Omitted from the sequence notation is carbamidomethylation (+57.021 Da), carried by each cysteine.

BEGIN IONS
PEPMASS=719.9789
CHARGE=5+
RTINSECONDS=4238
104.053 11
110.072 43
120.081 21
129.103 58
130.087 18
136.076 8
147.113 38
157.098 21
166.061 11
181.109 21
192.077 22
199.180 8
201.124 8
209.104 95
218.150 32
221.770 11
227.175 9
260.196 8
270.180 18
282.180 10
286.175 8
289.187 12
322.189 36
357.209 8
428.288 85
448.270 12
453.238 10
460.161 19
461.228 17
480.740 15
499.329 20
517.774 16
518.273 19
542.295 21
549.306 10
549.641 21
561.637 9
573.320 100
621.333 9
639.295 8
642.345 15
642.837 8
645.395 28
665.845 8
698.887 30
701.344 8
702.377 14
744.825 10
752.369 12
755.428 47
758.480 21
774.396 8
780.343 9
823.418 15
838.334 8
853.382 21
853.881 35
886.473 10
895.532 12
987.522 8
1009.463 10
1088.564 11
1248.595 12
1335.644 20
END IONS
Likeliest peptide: LIDYARMREVCDEVKAHLLADMAHISGLVAAK
Assignment confidence: 90%
Mods: only the fixed ones; Chemical formula: C156H259N45O46S3; Precursor error: +3.0 ppm; Protein match: Serine hydroxymethyltransferase, mitochondrial (SHMT2, P34897); Location: 231-262; Order not fixed by the main ion series: D3-K15, A20-D21, M22-A23, S26-V29
Fragment assignments:
573.320  y17+++
129.103  y1-H2O
755.428  y15++
110.072  imm H
147.113  y1
322.189  internal-AHL
218.150  y2
698.887  y14++
645.395  y7
549.641  y16+++
758.480  y8
130.087  y1-NH3
270.180  internal-GLV
642.345  y13++
895.532  y9
289.187  y3
448.270  y9++
104.053  imm M
549.306  y11++
227.175  b2
136.076  imm Y
199.180  a2
201.124  y2-NH3

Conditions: The sample was sourced from Homo sapiens. Sample conditions: material: liver tissue; method: LC-MS/MS, Q Exactive HF. The protease here was trypsin. Which fragmentation method? HCD.